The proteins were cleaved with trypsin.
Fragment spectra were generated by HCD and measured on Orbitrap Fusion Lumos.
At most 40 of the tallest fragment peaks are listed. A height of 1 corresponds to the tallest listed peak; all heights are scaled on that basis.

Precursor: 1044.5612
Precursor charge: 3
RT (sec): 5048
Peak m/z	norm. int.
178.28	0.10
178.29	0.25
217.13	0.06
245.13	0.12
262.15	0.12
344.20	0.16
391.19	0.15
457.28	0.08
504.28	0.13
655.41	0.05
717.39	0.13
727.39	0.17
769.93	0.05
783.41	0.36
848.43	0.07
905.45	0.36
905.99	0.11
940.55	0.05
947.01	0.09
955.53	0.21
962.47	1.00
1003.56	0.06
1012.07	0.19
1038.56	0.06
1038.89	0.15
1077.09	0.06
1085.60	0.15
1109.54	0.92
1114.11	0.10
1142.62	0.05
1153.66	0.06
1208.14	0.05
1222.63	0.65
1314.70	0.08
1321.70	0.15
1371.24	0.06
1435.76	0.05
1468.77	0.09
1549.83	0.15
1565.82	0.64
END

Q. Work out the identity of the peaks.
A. 262.15 -> y2 +SR, 391.19 -> y3 +E, 504.28 -> y4 +L, 717.39 -> y6 +NV, 848.43 -> y7 +M, 905.45 -> y8 +G, 962.47 -> y9 +G, 1109.54 -> y10 +F, 1222.63 -> y11 +L, 1321.70 -> y12 +V, 1468.77 -> y13 +F, 1565.82 -> y14 +P, 783.41 -> y14++, 655.41 -> b6, 940.55 -> b9 +GDI, 1153.66 -> b11 +NV, 727.39 -> b14++ +AND, 905.99 -> b17++ +LPF, 955.53 -> b18++ +V, 1012.07 -> b19++ +L, 1085.60 -> b20++ +F, 1114.11 -> b21++ +G, 1142.62 -> b22++ +G, 1208.14 -> b23++ +M, 1314.70 -> b25++ +NV, 1371.24 -> b26++ +L, 1435.76 -> b27++ +E, 1549.83 -> b15-NH3, 947.01 -> b18-NH3++, 1003.56 -> b19-NH3++, 1077.09 -> b20-NH3++, 1038.56 -> parent-H2O+++, 1038.89 -> parent-NH3+++, 217.13 -> int. PF-CO, 245.13 -> int. PF, 344.20 -> int. PFV, 457.28 -> int. LPFV

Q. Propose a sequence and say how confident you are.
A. QKVVSIGDINVANDLPFVLFGGMNVLESR (confident)

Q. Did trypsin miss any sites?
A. No cut occurred after K2, so the count is 1.